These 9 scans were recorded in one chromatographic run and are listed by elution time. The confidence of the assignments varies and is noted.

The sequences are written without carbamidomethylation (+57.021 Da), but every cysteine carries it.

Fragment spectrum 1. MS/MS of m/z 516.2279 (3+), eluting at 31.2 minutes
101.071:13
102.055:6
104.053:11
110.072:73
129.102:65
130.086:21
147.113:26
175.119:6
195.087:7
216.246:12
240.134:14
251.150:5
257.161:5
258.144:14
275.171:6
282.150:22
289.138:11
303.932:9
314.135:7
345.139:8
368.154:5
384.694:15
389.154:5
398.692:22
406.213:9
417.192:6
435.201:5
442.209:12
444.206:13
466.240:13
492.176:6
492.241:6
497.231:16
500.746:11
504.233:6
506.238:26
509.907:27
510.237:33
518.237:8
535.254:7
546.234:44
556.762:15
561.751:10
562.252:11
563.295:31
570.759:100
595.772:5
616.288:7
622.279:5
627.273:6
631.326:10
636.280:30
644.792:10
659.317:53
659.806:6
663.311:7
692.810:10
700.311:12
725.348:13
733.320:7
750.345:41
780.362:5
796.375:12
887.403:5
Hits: not identified

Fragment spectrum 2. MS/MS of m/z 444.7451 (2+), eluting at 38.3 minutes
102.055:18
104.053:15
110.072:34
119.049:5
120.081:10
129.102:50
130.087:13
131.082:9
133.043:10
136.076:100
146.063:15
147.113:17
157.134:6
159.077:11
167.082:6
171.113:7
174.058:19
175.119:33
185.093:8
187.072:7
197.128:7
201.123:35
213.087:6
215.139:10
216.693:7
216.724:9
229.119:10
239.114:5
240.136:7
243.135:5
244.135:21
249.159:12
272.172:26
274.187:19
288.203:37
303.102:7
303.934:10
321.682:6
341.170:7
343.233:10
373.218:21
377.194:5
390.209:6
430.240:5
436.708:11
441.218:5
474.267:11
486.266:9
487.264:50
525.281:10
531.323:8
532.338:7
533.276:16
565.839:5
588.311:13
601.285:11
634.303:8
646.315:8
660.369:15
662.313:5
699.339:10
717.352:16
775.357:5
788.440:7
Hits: {"DLEKDIR": "low"}
Matched peaks: 102.055 (imm E) | 175.119 (y1) | 201.123 (a2) | 229.119 (b2) | 288.203 (y2) | 321.682 (y5-H2O(2+)) | 531.323 (y4) | 601.285 (b5) | 660.369 (y5)

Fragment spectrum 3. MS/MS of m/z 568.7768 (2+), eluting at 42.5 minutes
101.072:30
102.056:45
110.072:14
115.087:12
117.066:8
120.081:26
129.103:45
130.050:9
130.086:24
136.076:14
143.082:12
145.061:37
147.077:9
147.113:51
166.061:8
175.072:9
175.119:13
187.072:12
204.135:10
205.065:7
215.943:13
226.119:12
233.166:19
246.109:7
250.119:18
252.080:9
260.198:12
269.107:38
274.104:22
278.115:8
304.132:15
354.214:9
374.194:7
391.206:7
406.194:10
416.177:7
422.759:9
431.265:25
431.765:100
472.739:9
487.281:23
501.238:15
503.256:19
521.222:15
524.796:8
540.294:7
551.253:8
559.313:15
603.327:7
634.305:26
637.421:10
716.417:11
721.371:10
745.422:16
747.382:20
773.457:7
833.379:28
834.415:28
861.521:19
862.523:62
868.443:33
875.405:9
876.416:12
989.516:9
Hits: {"SSQSLLDSDGK": "very high"}
Bond coverage: 7 of 10
Order not shown by the fragments: S4-L5, S8-D9
Matched peaks: 101.072 (imm Q) | 129.103 (y1-H2O) | 130.086 (y1-NH3) | 147.077 (a2) | 147.113 (y1) | 175.072 (b2) | 204.135 (y2) | 406.194 (y4) | 472.739 (y9-H2O(2+)) | 521.222 (y5) | 634.305 (y6) | 834.415 (y8)

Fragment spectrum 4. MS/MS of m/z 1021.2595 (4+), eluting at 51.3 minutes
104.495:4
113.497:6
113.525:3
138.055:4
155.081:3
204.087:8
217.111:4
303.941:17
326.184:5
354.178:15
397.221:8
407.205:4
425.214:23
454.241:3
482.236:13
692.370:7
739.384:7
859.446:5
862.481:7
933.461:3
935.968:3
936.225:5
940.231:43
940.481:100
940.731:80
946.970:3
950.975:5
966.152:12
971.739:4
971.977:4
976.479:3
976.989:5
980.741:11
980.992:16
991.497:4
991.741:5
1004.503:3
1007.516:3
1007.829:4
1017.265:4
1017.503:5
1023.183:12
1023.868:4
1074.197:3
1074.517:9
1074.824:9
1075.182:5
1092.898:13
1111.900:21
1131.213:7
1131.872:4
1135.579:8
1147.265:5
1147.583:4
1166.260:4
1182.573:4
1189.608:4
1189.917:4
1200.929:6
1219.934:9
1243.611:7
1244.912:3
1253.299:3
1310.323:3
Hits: not identified

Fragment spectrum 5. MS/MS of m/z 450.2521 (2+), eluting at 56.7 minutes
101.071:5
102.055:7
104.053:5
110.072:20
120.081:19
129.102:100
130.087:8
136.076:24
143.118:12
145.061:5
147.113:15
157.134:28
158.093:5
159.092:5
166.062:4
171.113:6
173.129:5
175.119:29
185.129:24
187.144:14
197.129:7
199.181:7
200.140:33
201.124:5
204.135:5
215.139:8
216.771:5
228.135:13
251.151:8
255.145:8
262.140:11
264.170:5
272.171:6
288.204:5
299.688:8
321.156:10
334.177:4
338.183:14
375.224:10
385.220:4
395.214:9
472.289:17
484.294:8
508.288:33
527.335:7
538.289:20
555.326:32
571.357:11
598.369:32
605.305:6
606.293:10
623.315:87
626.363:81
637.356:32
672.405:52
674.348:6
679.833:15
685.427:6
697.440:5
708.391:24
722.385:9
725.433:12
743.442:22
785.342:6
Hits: {"KAEPEGLR": "very low"}
Matched peaks: 102.055 (imm E) | 158.093 (y1-NH3) | 175.119 (y1) | 200.140 (b2) | 288.204 (y2)

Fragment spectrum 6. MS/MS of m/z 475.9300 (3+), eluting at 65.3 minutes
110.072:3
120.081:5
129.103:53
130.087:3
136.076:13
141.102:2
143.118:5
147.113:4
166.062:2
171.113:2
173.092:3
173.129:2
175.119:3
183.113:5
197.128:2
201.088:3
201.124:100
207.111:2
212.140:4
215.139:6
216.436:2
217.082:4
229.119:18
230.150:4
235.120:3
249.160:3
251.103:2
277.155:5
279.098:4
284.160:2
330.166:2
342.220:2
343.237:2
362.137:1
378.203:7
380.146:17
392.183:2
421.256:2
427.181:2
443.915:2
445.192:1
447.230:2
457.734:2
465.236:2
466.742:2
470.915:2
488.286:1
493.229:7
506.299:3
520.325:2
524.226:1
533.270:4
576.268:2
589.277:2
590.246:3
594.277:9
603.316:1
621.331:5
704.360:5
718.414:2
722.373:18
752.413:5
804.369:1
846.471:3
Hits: no peptide assigned

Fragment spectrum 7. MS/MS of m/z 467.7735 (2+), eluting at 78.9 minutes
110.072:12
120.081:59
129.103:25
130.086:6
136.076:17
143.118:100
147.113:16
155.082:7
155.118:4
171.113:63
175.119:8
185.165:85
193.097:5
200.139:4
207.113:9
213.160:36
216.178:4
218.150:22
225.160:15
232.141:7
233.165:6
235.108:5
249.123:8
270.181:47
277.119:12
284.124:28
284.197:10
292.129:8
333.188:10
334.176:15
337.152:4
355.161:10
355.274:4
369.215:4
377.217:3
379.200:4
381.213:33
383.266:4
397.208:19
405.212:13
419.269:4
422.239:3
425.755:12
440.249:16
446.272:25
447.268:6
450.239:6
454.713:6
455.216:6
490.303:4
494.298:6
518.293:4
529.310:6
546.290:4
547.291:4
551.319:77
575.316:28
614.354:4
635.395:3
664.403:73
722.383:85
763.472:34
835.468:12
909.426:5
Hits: no confident match
Seems to contain ions of: GLVLGIYAK (2+), giving 147.113 (y1) | 171.113 (b2) | 218.150 (y2) | 270.181 (b3) | 381.213 (y3) | 383.266 (b4) | 494.298 (y4) | 551.319 (y5) | 664.403 (y6) | 763.472 (y7)

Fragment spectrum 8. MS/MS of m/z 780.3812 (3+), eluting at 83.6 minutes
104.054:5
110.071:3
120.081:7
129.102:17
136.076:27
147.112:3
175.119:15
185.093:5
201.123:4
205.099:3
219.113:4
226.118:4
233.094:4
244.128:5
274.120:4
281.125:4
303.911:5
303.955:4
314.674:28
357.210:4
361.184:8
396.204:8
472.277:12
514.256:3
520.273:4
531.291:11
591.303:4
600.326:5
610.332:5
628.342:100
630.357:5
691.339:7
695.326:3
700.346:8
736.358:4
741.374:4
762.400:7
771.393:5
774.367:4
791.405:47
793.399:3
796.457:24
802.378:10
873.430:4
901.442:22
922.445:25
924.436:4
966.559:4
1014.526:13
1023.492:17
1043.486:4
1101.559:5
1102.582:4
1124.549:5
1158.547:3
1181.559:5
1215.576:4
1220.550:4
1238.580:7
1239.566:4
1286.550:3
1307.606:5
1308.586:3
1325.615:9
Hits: {"NRGFGQSNSLPTASSVGSGM(ox)GRR": "very low"}
Matched peaks: 104.054 (imm M) | 120.081 (imm F) | 136.076 (b2(2+)) | 175.119 (y1) | 514.256 (b5-H2O) | 700.346 (b14-H2O(2+)) | 736.358 (y7) | 774.367 (precursor-H2O(3+)) | 793.399 (b16-H2O(2+)) | 802.378 (b16(2+)) | 922.445 (y9) | 924.436 (y19-NH3(2+)) | 1043.486 (b10-H2O) | 1158.547 (b11) | 1181.559 (y12)

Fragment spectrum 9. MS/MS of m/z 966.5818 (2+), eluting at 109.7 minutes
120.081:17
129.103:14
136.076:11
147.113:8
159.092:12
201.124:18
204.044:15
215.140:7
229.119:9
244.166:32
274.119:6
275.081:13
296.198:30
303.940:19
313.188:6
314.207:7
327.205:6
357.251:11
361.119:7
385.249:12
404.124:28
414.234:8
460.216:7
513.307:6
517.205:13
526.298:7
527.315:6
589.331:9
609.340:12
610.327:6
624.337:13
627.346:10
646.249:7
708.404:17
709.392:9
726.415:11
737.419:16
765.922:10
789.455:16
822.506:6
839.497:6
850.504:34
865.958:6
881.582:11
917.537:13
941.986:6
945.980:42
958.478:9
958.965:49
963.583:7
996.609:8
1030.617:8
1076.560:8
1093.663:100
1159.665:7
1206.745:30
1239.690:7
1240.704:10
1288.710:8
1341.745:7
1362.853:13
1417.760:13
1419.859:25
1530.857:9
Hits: unidentified

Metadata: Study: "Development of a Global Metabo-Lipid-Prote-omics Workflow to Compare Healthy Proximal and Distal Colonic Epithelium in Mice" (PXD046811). The analysed material came from Mus musculus. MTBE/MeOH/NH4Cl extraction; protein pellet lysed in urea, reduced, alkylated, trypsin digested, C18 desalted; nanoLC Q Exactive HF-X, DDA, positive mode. Recorded for this sample: genotype: wild type; health: healthy. The proteins had been digested by trypsin. How were the spectra acquired? On Q Exactive HF-X, using HCD.